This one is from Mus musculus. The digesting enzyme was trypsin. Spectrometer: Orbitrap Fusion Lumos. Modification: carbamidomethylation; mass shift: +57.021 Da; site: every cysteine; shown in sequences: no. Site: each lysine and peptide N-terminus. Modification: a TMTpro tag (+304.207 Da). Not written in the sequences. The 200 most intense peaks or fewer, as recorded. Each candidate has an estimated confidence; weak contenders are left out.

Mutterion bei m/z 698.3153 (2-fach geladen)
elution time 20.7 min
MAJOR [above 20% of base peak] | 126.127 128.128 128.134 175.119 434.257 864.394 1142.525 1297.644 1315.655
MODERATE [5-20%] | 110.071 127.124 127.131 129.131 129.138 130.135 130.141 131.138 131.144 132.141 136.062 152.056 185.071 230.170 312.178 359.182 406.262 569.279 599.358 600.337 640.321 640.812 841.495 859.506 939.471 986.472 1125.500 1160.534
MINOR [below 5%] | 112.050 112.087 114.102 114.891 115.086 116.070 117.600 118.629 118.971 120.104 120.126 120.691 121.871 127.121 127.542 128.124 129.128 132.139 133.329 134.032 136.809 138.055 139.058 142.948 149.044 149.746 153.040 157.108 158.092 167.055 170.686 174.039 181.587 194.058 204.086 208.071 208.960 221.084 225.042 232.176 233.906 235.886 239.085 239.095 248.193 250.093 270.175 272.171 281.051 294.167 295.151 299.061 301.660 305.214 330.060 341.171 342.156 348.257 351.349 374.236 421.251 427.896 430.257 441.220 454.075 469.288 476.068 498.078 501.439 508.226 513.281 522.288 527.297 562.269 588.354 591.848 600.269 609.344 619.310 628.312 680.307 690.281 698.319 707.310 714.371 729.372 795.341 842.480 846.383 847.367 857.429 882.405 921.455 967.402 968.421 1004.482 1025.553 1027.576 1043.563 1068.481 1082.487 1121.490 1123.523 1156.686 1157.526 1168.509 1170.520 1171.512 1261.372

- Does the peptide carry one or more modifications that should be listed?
  Yes, as follows: phosphorylation on S3.

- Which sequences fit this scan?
  EPS[+79.9663]EQEHR
Estimated probability: 99%

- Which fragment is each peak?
  175.119  y1
312.178  y2
441.220  y3
569.279  y4
434.257  b1
157.108  y1-H2O
158.092  y1-NH3
294.167  y2-H2O
295.151  y2-NH3
864.394  y7-H3PO4
729.372  b4-H3PO4
857.429  b5-H3PO4
986.472  b6-H3PO4
1123.523  b7-H3PO4
562.269  b7-H3PO4 2+
406.262  a1
698.319  precursor 2+
110.071  immonium H
112.087  immonium R-NH3
305.214  whole tag
126.127  reporter ion
127.121  reporter ion
127.124  reporter ion
127.131  reporter ion
128.124  reporter ion
128.128  reporter ion
128.134  reporter ion
129.128  reporter ion
129.131  reporter ion
129.138  reporter ion
130.135  reporter ion
130.141  reporter ion
131.138  reporter ion
131.144  reporter ion
132.139  reporter ion
132.141  reporter ion

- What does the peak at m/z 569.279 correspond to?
  m/z 569.279 corresponds to y4, i.e. the last 4 residues (QEHR), charge 1+.

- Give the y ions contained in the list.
  y1, y2, y3 and y4.

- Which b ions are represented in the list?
  b1.